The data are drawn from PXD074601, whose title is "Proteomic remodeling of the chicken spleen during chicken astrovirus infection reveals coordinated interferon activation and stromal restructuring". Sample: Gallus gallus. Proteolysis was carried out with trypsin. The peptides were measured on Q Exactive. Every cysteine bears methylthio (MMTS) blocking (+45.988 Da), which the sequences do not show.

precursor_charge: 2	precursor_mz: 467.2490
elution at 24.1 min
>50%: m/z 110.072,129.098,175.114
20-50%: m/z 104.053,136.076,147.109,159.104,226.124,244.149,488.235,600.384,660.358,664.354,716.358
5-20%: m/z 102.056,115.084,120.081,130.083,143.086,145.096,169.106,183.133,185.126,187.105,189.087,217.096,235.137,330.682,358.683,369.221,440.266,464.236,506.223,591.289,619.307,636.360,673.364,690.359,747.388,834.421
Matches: {"VSSPVTSEK": 0.90}
Modified residues: none; Elemental formula: C39H68N10O16; Matched intensity: 13%; Observed mass: 932.483 Da; Order not shown by the fragments: P4-V5, T6-K9
Ions assigned: y6 (660.358), y8 (834.421), y4 (464.236), y6 2+ (330.682), y7 (747.388), b2 (187.105), imm(E) (102.056)